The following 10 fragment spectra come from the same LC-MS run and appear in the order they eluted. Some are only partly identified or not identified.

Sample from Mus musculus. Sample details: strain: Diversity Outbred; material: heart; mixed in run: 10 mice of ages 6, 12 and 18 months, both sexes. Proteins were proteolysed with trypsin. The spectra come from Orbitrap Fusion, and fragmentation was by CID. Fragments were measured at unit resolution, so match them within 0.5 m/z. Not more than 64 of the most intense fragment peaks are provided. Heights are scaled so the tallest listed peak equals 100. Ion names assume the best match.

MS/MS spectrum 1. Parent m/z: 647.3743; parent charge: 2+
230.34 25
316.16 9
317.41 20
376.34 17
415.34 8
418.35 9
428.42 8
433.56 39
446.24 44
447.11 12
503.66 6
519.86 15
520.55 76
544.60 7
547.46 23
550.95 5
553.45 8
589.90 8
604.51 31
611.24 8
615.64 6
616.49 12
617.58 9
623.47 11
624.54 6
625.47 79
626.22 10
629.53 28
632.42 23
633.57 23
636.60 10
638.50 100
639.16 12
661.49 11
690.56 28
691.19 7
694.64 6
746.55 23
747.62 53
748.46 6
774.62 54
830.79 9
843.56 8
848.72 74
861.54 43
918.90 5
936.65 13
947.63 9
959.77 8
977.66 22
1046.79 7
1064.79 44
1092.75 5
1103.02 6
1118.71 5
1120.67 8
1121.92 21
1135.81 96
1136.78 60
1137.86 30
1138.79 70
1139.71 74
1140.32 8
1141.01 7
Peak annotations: 376.34 = y1; 433.56 = y2; 520.55 = y3; 633.57 = y4; 690.56 = y5; 747.62 = y6; 848.72 = y7; 977.66 = y8; 547.46 = b3; 604.51 = b4; 661.49 = b5; 774.62 = b6; 861.54 = b7; 415.34 = y2-H2O; 615.64 = y4-H2O; 616.49 = y4-NH3; 959.77 = y8-H2O; 428.42 = b2-H2O; 843.56 = b7-H2O; 418.35 = a2; 746.55 = a6; 317.41 = b1 or y4++; 638.50 = parent-H2O++; 748.46 = y6 isotope
Proposed sequence: (tmt)-SETGGLSGK(tmt)
Conf.: 99%
Other possibilities: -
Molecular formula: C49[13C]8H98N12[15N]2O19
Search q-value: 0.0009
Taxon: Mus musculus
Precursor neutral mass: 1292.734 Da

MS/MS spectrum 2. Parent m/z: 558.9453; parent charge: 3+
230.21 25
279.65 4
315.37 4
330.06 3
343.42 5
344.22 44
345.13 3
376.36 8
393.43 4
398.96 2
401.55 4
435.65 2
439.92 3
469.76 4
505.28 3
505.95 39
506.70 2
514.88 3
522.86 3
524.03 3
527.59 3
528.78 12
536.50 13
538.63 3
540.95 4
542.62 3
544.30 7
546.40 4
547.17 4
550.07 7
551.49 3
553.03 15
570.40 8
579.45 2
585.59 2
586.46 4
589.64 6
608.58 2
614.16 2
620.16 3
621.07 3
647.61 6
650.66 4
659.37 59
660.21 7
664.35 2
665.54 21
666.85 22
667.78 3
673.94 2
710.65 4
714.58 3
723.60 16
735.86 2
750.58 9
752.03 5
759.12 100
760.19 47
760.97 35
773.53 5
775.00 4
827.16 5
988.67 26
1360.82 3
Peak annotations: 376.36 = y1; 536.50 = y2; 665.54 = y3; 585.59 = y7++; 666.85 = y8++; 343.42 = b1; 710.65 = b4; 505.95 = b6++; 570.40 = b7++; 315.37 = a1; 553.03 = parent-H2O+++
Proposed sequence: (tmt)-IYGFYDEC(cam)K(tmt) + a sodium ion in place of a proton (+21.982 Da) (site open)
Conf.: 90%
Other possibilities: -
Precursor neutral mass: 1673.814 Da

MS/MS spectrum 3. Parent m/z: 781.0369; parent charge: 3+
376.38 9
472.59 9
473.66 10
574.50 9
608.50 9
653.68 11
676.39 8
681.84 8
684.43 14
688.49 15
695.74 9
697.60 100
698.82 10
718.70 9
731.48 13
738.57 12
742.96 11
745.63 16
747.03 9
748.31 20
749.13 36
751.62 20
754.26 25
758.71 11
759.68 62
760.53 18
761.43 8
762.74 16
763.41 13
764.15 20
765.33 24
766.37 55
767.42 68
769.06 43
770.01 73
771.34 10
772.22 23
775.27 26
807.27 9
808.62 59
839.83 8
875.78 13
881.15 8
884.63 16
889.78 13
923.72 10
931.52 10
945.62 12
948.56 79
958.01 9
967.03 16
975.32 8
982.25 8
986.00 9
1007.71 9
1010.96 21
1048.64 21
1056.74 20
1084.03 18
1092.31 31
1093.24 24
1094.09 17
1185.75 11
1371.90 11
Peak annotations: 808.62 = y7; 945.62 = y8; 653.68 = y11++; 697.60 = y12++; 884.63 = y15++; 574.50 = b3; 948.56 = b6; 767.42 = b11++; 881.15 = b13++; 967.03 = b15++; 1048.64 = b16++; 1084.03 = b17++; 684.43 = b4-H2O; 958.01 = b15-H2O++; 931.52 = b14++ or b6-NH3; 775.27 = parent-H2O+++
Proposed sequence: (tmt)-SQEQMDSFTLDINTAYAR with a sodium ion in place of a proton (+21.982 Da) (unlocalised)
Conf.: 40%
Other possibilities: another sequence or form (prob. 60%)
Precursor neutral mass: 2340.089 Da

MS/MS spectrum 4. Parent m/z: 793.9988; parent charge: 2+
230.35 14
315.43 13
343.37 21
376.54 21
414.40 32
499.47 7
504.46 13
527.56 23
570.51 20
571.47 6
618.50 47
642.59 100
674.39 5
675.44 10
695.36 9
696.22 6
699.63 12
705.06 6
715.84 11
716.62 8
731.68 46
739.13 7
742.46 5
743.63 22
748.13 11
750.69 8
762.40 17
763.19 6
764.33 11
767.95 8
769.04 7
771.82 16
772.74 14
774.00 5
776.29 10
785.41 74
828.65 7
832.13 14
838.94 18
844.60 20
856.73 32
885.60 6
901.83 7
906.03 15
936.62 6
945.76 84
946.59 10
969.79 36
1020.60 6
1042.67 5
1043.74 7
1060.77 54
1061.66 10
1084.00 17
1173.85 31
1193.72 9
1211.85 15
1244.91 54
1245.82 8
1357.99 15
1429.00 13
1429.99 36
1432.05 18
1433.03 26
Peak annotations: 376.54 = y1; 504.46 = y2; 618.50 = y3; 731.68 = y4; 844.60 = y5; 945.76 = y6; 1060.77 = y7; 1173.85 = y8; 1244.91 = y9; 343.37 = b1; 414.40 = b2; 527.56 = b3; 642.59 = b4; 743.63 = b5; 856.73 = b6; 969.79 = b7; 1211.85 = b9; 1042.67 = y7-H2O; 1043.74 = y7-NH3; 315.43 = a1; 499.47 = a3; 828.65 = a6; 785.41 = parent-H2O++; 946.59 = y6 isotope; 1061.66 = y7 isotope; 1245.82 = y9 isotope
Proposed sequence: (tmt)-IAIDTIINQK(tmt)
Conf.: 65%
Other possibilities: (tmt)-IAIDTILNQK(tmt) (prob. 30%)
Precursor neutral mass: 1585.983 Da

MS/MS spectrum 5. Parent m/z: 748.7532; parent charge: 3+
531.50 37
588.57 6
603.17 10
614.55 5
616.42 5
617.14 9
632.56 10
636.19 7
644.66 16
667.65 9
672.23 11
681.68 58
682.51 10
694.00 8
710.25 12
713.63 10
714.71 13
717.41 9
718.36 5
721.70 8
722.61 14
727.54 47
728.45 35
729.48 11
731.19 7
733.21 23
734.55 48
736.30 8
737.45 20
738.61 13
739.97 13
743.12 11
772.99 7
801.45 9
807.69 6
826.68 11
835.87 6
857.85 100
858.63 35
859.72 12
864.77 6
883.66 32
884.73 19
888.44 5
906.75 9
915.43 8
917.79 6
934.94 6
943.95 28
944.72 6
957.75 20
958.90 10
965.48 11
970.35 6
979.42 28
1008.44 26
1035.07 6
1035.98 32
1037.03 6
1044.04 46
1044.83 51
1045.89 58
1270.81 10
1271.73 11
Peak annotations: no ion series assigned
Proposed sequence: none found
Precursor neutral mass: 2243.238 Da

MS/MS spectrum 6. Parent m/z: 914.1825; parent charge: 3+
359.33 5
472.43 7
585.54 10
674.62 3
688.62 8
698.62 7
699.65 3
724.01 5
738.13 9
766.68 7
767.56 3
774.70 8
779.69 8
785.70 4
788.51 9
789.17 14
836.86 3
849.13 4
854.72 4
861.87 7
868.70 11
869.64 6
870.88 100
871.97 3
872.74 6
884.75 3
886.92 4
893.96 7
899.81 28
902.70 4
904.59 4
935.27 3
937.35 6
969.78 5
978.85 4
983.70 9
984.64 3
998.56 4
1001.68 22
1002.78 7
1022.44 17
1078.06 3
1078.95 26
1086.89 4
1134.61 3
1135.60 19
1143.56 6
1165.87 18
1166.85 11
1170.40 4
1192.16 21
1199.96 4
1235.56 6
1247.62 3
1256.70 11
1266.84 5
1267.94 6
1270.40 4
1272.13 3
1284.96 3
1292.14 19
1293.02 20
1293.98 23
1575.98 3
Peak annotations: no ion series assigned
Proposed sequence: unknown
Precursor neutral mass: 2739.526 Da

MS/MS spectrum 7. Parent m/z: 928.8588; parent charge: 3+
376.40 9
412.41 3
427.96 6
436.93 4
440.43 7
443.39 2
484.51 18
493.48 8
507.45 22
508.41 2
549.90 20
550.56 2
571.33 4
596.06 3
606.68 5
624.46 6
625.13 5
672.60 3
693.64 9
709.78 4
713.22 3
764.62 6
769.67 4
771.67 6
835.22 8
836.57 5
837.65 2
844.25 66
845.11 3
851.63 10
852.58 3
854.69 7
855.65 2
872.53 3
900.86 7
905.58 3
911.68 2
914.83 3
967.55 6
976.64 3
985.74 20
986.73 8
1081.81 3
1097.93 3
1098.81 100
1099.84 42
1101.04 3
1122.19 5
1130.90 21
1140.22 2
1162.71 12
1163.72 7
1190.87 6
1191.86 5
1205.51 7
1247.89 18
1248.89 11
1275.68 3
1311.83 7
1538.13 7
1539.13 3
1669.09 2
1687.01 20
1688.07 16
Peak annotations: 376.40 = y1; 507.45 = y2; 693.64 = y4; 764.62 = y5; 851.63 = y6; 1190.87 = y9; 596.06 = y9++; 1247.89 = y10; 624.46 = y10++; 1687.01 = y15; 844.25 = y15++; 900.86 = y16++; 443.39 = b3; 571.33 = b4; 672.60 = b5; 771.67 = b6; 872.53 = b7; 985.74 = b8; 1098.81 = b9; 549.90 = b9++; 713.22 = b13++; 1538.13 = b14; 769.67 = b14++; 1205.51 = b23++; 835.22 = y15-H2O++; 1162.71 = y21-H2O++; 854.69 = b7-H2O; 1130.90 = b22-H2O++; 508.41 = y2 isotope; 852.58 = y6 isotope; 986.73 = b8 isotope; 1099.84 = b9 isotope; 1191.86 = y9 isotope; 1248.89 = y10 isotope; 1539.13 = b14 isotope; 1688.07 = y15 isotope
Proposed sequence: (tmt)-GGVQTVTLIPGDGIGPEISASVMK(tmt)
Conf.: 99%
Other possibilities: -
Molecular formula: C117[13C]8H212N28[15N]2O38S
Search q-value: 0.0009
Taxon: Mus musculus
Precursor neutral mass: 2783.555 Da

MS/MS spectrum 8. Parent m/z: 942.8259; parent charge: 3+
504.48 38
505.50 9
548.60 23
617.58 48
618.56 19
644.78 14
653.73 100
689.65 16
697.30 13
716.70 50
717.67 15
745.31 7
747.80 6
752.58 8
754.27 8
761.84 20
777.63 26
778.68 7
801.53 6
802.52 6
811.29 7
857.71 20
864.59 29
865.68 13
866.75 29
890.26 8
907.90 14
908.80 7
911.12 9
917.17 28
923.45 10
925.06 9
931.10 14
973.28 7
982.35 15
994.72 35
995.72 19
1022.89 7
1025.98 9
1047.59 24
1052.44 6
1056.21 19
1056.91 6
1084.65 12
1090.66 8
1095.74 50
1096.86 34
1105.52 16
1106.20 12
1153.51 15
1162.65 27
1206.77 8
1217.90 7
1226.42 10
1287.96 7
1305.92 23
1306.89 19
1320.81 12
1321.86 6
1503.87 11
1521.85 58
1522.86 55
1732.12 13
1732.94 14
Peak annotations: 504.48 = y2; 617.58 = y3; 716.70 = y4; 994.72 = y6; 1095.74 = y7; 548.60 = y7++; 1305.92 = y9; 653.73 = y9++; 697.30 = y10++; 754.27 = y12++; 982.35 = y16++; 1025.98 = y17++; 777.63 = b4; 864.59 = b5; 1090.66 = b7; 1320.81 = b9; 689.65 = b10++; 1521.85 = b12; 761.84 = b12++; 1732.12 = b14; 866.75 = b14++; 917.17 = b15++; 1056.21 = b17++; 1105.52 = b18++; 1226.42 = b20++; 1287.96 = y9-H2O; 802.52 = y13-H2O++; 973.28 = y16-H2O++; 1503.87 = b12-H2O; 752.58 = b12-H2O++; 857.71 = b14-H2O++; 505.50 = y2 isotope; 618.56 = y3 isotope; 717.67 = y4 isotope; 778.68 = b4 isotope; 865.68 = b5 isotope; 995.72 = y6 isotope; 1096.86 = y7 isotope; 1306.89 = y9 isotope; 1321.86 = b9 isotope; 1522.86 = b12 isotope; 1732.94 = b14 isotope
Proposed sequence: (tmt)-LTWFSPEDDGGSPITN(deam)YVIQK(tmt)
Conf.: 95%
Other possibilities: -
Molecular formula: C124[13C]8H198N26[15N]2O40
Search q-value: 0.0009
Taxon: Mus musculus
Precursor neutral mass: 2825.456 Da

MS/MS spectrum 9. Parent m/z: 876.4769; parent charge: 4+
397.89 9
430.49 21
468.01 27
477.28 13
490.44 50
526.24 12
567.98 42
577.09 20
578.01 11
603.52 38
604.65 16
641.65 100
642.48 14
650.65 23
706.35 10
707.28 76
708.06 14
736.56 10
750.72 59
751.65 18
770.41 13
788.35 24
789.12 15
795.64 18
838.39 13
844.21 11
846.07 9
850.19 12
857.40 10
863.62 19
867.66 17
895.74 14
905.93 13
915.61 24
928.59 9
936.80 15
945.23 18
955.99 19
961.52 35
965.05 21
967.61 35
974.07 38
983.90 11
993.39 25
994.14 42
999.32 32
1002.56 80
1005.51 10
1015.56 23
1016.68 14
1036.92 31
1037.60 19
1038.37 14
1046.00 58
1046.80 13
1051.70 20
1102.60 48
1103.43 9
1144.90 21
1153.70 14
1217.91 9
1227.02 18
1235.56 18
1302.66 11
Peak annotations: 490.44 = y2; 603.52 = y3; 1015.56 = y7; 945.23 = y15++; 1046.00 = y18++; 430.49 = b2; 895.74 = b7; 1051.70 = b9; 750.72 = b13++; 604.65 = y3 isotope; 1016.68 = y7 isotope
Proposed sequence: (tmt)-TVPPAVTGVTFLSGGQSEEEASINLNAINK(tmt) with an M+1 precursor
Conf.: 70%
Other possibilities: (tmt)-TVPPAVTGVTFLSGGQSEEEASIN(deam)LNAINK(tmt) (prob. 10%); (tmt)-TVPPAVTGVTFLSGGQ(deam)SEEEASINLNAINK(tmt) (prob. 5%); another sequence or form (prob. 15%)
Taxon: Mus musculus
Precursor neutral mass: 3501.878 Da (M+1 peak)

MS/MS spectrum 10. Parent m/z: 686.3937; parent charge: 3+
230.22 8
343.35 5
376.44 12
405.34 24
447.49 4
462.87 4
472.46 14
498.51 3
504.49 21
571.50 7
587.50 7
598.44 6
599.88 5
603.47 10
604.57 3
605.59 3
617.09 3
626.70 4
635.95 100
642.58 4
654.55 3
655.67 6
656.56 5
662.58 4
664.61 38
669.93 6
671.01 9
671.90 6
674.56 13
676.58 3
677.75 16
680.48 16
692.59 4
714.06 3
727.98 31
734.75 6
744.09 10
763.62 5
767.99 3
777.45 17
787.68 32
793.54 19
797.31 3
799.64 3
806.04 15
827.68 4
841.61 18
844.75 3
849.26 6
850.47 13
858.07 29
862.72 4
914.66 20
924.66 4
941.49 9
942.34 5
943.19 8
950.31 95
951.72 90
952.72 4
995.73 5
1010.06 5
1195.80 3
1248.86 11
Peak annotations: 376.44 = y1; 447.49 = y2; 504.49 = y3; 603.47 = y4; 674.56 = y5; 787.68 = y6; 924.66 = y7; 462.87 = y7++; 995.73 = y8; 498.51 = y8++; 1195.80 = y10; 598.44 = y10++; 662.58 = y11++; 744.09 = y12++; 793.54 = y13++; 858.07 = y14++; 343.35 = b1; 472.46 = b2; 571.50 = b3; 862.72 = b5; 635.95 = b9++; 692.59 = b10++; 727.98 = b11++; 777.45 = b12++; 806.04 = b13++; 841.61 = b14++; 680.48 = parent-H2O+++; 604.57 = y4 isotope
Proposed sequence: (tmt)-LEVYQSIADLAVGAK(tmt) with a sodium ion in place of a proton (+21.982 Da); the site is not settled
Conf.: 90%
Other possibilities: -
Taxon: Mus musculus
Precursor neutral mass: 2056.159 Da